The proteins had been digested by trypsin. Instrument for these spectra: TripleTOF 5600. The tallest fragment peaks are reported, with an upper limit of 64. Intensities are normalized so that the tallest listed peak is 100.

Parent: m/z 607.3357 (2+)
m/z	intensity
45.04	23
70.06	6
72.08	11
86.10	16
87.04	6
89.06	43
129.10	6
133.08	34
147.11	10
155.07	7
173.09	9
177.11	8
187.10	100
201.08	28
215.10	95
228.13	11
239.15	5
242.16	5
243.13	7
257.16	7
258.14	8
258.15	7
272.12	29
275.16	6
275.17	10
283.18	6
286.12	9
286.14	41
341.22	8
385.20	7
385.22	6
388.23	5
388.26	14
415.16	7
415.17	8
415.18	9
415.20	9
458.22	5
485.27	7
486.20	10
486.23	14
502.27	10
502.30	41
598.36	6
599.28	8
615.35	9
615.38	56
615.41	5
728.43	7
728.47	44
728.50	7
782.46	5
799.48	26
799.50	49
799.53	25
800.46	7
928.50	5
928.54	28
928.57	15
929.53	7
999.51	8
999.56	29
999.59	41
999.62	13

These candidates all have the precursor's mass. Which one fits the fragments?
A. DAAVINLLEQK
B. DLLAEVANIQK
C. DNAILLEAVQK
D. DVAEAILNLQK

DVAEAILNLQK, candidate D. Number of matched b and y ions: 2 for A, 4 for B, 3 for C and 14 for D.

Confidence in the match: high, 99%
Peaks accounted for: 147.11 y1, 275.17 y2, 388.26 y3, 502.30 y4, 615.38 y5, 728.47 y6, 799.50 y7, 928.54 y8, 999.59 y9, 215.10 b2, 286.14 b3, 415.18 b4, 486.23 b5, 599.28 b6, 129.10 y1-H2O, 257.16 y2-H2O, 485.27 y4-NH3, 598.36 y5-NH3, 782.46 y7-NH3, 187.10 a2, 258.14 a3, 458.22 a5, 228.13 int LN, 272.12 int AEA, 341.22 int ILN, 72.08 imm. V, 86.10 imm. L/I, 929.53 y8 iso1